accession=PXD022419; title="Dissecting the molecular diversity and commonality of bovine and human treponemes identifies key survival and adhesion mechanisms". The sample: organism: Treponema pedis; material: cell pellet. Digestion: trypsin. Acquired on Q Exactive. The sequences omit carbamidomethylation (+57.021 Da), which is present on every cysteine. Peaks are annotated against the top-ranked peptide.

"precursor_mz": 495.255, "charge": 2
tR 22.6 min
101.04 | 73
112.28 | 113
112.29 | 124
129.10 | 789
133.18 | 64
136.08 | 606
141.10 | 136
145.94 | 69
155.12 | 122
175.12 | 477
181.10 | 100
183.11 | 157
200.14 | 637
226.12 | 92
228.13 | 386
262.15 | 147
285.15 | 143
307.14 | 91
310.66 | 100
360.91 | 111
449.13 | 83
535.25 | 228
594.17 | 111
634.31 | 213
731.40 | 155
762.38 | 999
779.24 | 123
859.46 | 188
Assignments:
- 175.12: y1
- 262.15: y2
- 535.25: y5
- 634.31: y6
- 762.38: y8
- 228.13: b2
- 285.15: b3
- 200.14: a2
Assignment: NLGAVGSESR
Reliability: 99%
PTMs: none; Formula: C39H68N14O16; Matched intensity: 49%; Bond coverage: 6 of 9; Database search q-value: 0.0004; Protein match: DUF4139 domain-containing protein (TPE_0016, S6A7Q9); Location: 617-626; Measured neutral mass: 988.495 Da; Residues whose order the peaks leave open: N1-L2, G6-E8